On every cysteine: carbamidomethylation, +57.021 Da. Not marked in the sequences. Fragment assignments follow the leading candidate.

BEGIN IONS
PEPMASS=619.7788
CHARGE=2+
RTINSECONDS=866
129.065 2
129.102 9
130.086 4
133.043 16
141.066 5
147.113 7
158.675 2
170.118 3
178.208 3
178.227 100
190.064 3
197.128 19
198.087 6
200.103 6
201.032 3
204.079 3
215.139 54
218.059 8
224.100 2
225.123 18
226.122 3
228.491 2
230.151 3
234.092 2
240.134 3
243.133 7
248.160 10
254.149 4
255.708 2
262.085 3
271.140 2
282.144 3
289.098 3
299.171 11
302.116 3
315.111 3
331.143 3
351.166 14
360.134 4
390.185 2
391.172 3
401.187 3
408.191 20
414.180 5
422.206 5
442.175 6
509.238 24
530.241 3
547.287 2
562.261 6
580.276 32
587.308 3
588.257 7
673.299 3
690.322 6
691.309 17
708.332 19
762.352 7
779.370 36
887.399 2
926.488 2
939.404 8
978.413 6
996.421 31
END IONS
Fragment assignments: 147.11 y1, 248.16 y2, 408.19 y3, 509.24 y4, 580.28 y5, 708.33 y6, 779.37 y7, 390.19 y7^2, 939.40 y8, 996.42 y9, 243.13 b2, 129.10 y1-18, 130.09 y1-17, 230.15 y2-18, 562.26 y5-18, 690.32 y6-18, 691.31 y6-17, 978.41 y9-18, 225.12 b2-18, 282.14 b3-18, 442.18 b4-18, 215.14 a2, 190.06 GC-28 internal, 200.10 AQ internal, 218.06 GC internal, 234.09 TC-28 internal, 262.09 TC internal, 271.14 AQA internal, 289.10 GCA internal, 331.14 LGC internal, 360.13 CAQ internal, 133.04 immonium C(cam)
Possible identities: {"ELGCAQATCTK": "99%"}
Mods: only the fixed ones
Calculated monoisotopic mass: 1237.5431 Da
Precursor error: -0.0 ppm
Matched intensity: 62%
Bonds covered: 9 of 10

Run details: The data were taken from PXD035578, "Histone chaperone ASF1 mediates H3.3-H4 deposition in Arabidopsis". This one is from Arabidopsis thaliana. The sample: strain: Col-0; method: IP-MS, 140 min gradient, Orbitrap. For digestion, trypsin was used. Fragmentation type: HCD.